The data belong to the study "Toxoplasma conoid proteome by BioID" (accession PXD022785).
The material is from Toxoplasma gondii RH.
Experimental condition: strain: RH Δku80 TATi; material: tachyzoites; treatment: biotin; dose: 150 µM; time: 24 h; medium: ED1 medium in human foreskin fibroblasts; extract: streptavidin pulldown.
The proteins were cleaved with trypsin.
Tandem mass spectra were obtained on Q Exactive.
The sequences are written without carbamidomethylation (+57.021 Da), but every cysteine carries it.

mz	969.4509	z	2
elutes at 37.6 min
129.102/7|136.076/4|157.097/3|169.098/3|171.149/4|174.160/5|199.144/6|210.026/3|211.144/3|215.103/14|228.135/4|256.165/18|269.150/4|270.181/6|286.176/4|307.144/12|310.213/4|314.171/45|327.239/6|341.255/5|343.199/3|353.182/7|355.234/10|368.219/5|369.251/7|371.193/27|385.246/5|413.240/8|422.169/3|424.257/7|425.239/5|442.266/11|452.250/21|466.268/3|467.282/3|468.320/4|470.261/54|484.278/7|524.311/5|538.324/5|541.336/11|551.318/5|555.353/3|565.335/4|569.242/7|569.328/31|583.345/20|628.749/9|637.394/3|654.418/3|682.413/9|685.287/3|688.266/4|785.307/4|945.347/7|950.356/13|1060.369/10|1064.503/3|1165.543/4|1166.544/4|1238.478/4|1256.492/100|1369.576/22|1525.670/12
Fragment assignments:
307.144 y2
422.169 y3
569.242 y4
785.307 y6
945.347 y7
1060.369 y8
1256.492 y10
628.749 y10++
1369.576 y11
685.287 y11++
1525.670 y13
215.103 b2
314.171 b3
413.240 b4
470.261 b5
569.328 b6
682.413 b7
129.102 y1-H2O
1238.478 y10-H2O
452.250 b5-H2O
551.318 b6-H2O
286.176 a3
385.246 a4
442.266 a5
541.336 a6
654.418 a7
157.097 VG internal
171.149 VV-CO internal
199.144 VV internal
211.144 IP internal
256.165 VVG internal
270.181 GVI internal
310.213 VIP internal
355.234 VVGV internal
369.251 VGVI internal
371.193 DVVG internal
425.239 IPVD internal
688.266 PVDCSE internal
Call: VDVVGVIPVDCSEFDCK (very high)
Formula: C83H132N20O29S2 | Explained intensity: 79% | Bond coverage: 12 of 16 | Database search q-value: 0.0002 | From protein: Immune mapped protein 2 N-terminal domain-containing protein (TGVEG_227030, A0A125YJ57) | Species: Toxoplasma gondii | Observed mass: 1936.887 Da | Order not fixed by the main ion series: V1-D2, P8-V9, S12-E13, C16-K17